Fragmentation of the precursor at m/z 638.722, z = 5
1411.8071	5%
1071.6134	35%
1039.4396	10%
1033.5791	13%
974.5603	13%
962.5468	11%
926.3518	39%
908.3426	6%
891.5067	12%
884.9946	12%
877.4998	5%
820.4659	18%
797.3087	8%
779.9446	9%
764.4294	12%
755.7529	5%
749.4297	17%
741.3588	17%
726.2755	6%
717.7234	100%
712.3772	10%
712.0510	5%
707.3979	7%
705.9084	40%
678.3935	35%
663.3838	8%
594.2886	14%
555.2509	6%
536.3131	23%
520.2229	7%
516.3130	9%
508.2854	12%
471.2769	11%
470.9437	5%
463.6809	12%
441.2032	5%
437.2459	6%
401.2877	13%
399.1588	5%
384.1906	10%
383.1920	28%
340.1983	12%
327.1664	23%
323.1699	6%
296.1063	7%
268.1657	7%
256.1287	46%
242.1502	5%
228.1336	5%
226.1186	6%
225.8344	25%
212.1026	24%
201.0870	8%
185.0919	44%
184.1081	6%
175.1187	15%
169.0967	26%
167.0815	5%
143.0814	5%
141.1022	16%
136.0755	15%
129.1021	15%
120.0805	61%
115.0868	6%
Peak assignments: 175.1187 (y1 +R); 401.2877 (y3 +II); 516.3130 (y4 +D); 663.3838 (y5 +F); 764.4294 (y6 +T); 877.4998 (y7 +L); 974.5603 (y8 +P); 1071.6134 (y9 +P); 536.3131 (y9++); 705.9084 (y12++ +PNK); 470.9437 (y12+++); 884.9946 (y15++ +PNF); 717.7234 (y19+++); 726.2755 (b6); 797.3087 (b7 +A); 926.3518 (b8 +E); 1039.4396 (b9 +I); 908.3426 (b8-H2O); 296.1063 (a2); 141.1022 (internal PA-CO); 169.0967 (internal PA); 184.1081 (internal PN-CO); 201.0870 (internal AE); 212.1026 (internal PN); 268.1657 (internal PAV); 340.1983 (internal PNK); 383.1920 (internal PAVD); 594.2886 (internal PAVDPN); 120.0805 (immonium F); 136.0755 (immonium Y)
What it could be: {"C(cam)YSDSLAEIPAVDPNFPNKPPLTFDIIR": "firm, 99%"}
Elemental formula: C145H221N35O44S
Theoretical neutral mass: 3188.5852 Da
Intensity explained: 57%
Bond coverage: 14 of 27
Protein match: Protein polybromo-1 (PBRM1, Q86U86)
Taxon: Homo sapiens
Precursor neutral mass: 3188.574 Da
Residues the ladder does not order: C1-L6, P10-D13, P14-F16, P17-K19

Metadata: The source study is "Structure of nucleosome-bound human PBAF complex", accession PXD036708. The sample is from Homo sapiens. Experimental condition: strain: Expi293F; material: purified recombinant PBAF complex bound to acetylated nucleosome; treatment: DSS cross-linking with ADP-BeF3. Digestion of the proteins employed trypsin. The peptide ions were fragmented by HCD; the mass spectrometer was Q Exactive.